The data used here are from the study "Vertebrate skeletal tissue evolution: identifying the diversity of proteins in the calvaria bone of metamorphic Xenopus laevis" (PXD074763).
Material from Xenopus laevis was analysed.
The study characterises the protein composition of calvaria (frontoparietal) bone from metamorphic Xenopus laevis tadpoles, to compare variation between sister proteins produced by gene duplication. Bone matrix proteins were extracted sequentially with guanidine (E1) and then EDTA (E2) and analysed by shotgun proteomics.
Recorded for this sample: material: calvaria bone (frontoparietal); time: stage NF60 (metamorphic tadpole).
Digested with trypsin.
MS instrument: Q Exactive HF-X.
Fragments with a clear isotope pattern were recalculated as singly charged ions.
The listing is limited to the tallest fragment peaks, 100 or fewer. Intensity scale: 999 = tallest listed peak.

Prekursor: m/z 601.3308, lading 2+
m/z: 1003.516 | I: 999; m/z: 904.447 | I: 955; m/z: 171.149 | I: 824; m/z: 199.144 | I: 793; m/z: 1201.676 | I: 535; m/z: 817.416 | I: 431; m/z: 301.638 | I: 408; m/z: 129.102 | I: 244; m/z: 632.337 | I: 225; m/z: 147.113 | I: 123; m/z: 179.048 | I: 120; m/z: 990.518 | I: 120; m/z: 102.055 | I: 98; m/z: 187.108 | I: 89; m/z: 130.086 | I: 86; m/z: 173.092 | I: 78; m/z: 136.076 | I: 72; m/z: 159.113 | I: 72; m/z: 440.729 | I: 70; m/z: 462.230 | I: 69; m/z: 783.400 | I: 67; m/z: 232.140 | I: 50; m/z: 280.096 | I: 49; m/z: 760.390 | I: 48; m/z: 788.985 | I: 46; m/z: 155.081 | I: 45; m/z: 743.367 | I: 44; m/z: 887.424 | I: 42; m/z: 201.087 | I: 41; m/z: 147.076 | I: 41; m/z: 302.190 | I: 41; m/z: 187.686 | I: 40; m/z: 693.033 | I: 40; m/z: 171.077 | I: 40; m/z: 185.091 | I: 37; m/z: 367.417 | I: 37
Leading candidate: VVVSGQGLTEGR
Confidence in the match: 0.99
Close rivals: nothing close
Modifications: none; Elemental formula: C50H88N16O18; Calculated monoisotopic mass: 1200.6463 Da; Precursor mass error: +0.7 ppm; Matched intensity: 67%; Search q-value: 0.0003; Measured neutral mass: 1200.647 Da; Residues whose order the peaks leave open: G7-L8, T9-E10, G11-R12
Matched peaks: 232.140 = y2, 462.230 = y4, 632.337 = y6, 760.390 = y7, 817.416 = y8, 904.447 = y9, 1003.516 = y10, 199.144 = b2, 743.367 = y7-NH3, 887.424 = y9-NH3, 171.149 = a2, 159.113 = int. VS-CO, 187.108 = int. VS, 102.055 = imm. E